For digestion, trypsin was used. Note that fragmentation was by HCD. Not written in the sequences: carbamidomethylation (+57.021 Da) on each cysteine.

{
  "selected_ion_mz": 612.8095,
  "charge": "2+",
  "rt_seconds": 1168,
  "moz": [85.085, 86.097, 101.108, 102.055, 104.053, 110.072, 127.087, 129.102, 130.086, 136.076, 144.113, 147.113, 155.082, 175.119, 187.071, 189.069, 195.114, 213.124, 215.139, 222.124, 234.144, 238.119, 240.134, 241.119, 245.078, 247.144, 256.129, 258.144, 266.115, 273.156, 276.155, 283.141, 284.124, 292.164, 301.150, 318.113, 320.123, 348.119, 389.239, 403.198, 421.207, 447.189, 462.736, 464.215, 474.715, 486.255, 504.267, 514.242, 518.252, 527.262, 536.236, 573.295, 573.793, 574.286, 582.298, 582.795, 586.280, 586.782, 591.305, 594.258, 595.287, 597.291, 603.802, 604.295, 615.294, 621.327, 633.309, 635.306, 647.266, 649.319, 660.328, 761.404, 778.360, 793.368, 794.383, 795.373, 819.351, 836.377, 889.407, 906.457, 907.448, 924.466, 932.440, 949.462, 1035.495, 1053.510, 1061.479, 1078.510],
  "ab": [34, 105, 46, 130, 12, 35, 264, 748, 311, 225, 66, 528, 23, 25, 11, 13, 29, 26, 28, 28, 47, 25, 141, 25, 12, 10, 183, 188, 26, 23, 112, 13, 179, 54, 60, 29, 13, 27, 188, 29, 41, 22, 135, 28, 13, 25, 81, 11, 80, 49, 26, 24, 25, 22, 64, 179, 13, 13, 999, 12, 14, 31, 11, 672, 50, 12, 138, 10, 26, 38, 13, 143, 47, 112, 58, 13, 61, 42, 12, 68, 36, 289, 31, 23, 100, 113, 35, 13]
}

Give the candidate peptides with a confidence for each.
(+43.01)-KEYKEDLEK (99%)

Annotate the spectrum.
y1-H2O = 129.102; prec-NH3²⁺ = 604.295; y1 = 147.113; y1-NH3 = 130.086; y7 = 924.466; immonium Y = 136.076; y2-H2O = 258.144; y3 = 389.239; b2-NH3 = 284.124; y6 = 761.404; y5 = 633.309; y7²⁺ = 462.736; immonium E = 102.055; y8 = 1053.510; y2 = 276.155; immonium L/I = 86.097; y8-H2O = 1035.495; y4 = 504.267; y8-H2O²⁺ = 518.252; y7-H2O = 906.457; a1 = 144.113; b6-NH3 = 819.351; b2 = 301.150; int YK = 292.164; y5-H2O = 615.294; y8²⁺ = 527.262; immonium K = 101.108; b6 = 836.377; int EYK = 421.207; y7-NH3 = 907.448; b8-NH3 = 1061.479; b7-NH3 = 932.440; int EYK-H2O = 403.198; b3 = 464.215; int YKED = 536.236; y4-H2O = 486.255; b7 = 949.462; a2 = 273.156; b3-NH3 = 447.189; b8 = 1078.510; b2-H2O = 283.141; int ED = 245.078; prec-H2O²⁺ = 603.802

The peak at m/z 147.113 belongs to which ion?
m/z: 147.113 | Ion: y1 | Description: the last residue (K), charge 1+

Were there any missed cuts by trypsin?
2, on the C-terminal side of K1 and K4.

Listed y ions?
y1, y2, y3, y4, y5, y6, y7 and y8.

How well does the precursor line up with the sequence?
The error is +0.9 ppm, given a calculated m/z of 612.8090.